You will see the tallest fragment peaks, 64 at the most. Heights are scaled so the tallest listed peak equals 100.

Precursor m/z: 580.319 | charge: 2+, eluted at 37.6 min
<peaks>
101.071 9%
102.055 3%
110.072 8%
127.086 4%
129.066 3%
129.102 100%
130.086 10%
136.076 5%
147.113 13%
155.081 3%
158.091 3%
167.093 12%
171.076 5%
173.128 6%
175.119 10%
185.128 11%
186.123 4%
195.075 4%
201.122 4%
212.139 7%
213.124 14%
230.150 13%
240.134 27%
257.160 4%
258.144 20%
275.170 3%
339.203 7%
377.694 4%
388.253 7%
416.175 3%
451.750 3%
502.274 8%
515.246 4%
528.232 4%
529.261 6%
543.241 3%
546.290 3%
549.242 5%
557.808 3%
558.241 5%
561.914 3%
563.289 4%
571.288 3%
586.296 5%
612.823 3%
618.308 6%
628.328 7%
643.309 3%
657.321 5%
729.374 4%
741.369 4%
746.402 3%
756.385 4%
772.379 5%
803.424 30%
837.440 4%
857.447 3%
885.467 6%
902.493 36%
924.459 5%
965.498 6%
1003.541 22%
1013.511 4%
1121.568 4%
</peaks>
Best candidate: (cam)-VTVGKDDIQK
Certainty: fair, 70%
Measured neutral mass: 1158.623 Da
Peaks accounted for:
<peaks>
101.071 9% = immonium Q
102.055 3% = n/a
110.072 8% = n/a
127.086 4% = n/a
129.066 3% = n/a
129.102 100% = a(1)
130.086 10% = y(1)-NH3
136.076 5% = n/a
147.113 13% = y(1)
155.081 3% = n/a
158.091 3% = n/a
167.093 12% = n/a
171.076 5% = n/a
173.128 6% = TV-CO internal
175.119 10% = n/a
185.128 11% = n/a
186.123 4% = GK internal
195.075 4% = n/a
201.122 4% = TV internal
212.139 7% = n/a
213.124 14% = n/a
230.150 13% = a(2)
240.134 27% = b(2)-H2O
257.160 4% = y(2)-H2O
258.144 20% = b(2)
275.170 3% = y(2)
339.203 7% = b(3)-H2O
377.694 4% = b(7)-H2O 2+
388.253 7% = y(3)
416.175 3% = GKDD internal
451.750 3% = y(8) 2+
502.274 8% = y(9) 2+
515.246 4% = n/a
528.232 4% = n/a
529.261 6% = n/a
543.241 3% = n/a
546.290 3% = n/a
549.242 5% = n/a
557.808 3% = n/a
558.241 5% = n/a
561.914 3% = n/a
563.289 4% = n/a
571.288 3% = n/a
586.296 5% = n/a
612.823 3% = n/a
618.308 6% = y(5)
628.328 7% = n/a
643.309 3% = n/a
657.321 5% = n/a
729.374 4% = y(6)-NH3
741.369 4% = n/a
746.402 3% = y(6)
756.385 4% = n/a
772.379 5% = b(7)
803.424 30% = y(7)
837.440 4% = n/a
857.447 3% = n/a
885.467 6% = b(8)
902.493 36% = y(8)
924.459 5% = n/a
965.498 6% = n/a
1003.541 22% = y(9)
1013.511 4% = n/a
1121.568 4% = n/a
</peaks>

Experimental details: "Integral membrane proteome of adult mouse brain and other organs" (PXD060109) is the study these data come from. The sample was prepared from Mus musculus. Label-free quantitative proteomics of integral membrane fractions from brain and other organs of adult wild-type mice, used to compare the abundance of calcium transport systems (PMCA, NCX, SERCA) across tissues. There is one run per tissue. Recorded for this sample: genotype: wild type; material: bladder; extract: integral membrane fraction (carbonate-extracted); time: adult. Digestion protease: trypsin.